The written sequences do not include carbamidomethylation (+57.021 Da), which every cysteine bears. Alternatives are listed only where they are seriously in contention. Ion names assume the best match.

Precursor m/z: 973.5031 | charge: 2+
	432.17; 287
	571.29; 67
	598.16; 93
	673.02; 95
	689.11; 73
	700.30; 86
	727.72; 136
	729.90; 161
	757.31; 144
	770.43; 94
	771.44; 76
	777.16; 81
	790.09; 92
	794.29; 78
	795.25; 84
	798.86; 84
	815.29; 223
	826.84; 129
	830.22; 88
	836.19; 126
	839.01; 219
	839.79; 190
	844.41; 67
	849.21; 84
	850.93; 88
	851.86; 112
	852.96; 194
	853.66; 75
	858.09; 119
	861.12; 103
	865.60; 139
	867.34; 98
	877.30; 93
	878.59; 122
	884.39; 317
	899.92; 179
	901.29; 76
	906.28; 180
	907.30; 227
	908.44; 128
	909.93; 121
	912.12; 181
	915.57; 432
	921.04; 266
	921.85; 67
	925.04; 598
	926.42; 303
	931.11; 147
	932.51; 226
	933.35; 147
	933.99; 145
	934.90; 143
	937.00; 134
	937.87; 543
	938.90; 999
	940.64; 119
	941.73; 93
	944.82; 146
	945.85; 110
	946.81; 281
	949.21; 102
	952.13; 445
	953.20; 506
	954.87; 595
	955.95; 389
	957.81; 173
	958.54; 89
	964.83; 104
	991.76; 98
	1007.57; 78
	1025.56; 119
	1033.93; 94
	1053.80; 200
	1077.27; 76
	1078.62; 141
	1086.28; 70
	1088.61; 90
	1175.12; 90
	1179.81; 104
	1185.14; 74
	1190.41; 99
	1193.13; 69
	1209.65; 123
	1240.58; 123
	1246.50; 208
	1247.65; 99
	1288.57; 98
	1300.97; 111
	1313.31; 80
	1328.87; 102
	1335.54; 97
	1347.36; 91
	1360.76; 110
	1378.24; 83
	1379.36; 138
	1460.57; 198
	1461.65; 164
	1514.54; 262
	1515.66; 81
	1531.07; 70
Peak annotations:
- y4, 432.17
- y7, 757.31
- y11, 1246.50
- y13, 1460.57
- y14(2+), 795.25
- b7, 700.30
- b8, 815.29
- b12, 1288.57
- b14, 1514.54
- y11 isotope, 1247.65
- y13 isotope, 1461.65
- b14 isotope, 1515.66
Peptide candidates:
- GGNKETLDCDVVLISIGR | 0.98
Modifications: only the fixed ones
Calculated mass: 1944.9939 Da
Precursor mass error: -1.1 ppm
Cleavages seen: 7 of 17
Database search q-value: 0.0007
Measured neutral mass: 1944.992 Da

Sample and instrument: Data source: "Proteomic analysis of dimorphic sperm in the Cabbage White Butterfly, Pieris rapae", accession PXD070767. organism=Pieris rapae rapae. Recorded for this sample: health: wild-caught adult male. The proteins were cleaved with trypsin. Acquisition details: instrument Orbitrap Fusion Lumos, fragmentation CID. The fragment scans are low resolution (about ±0.5 m/z).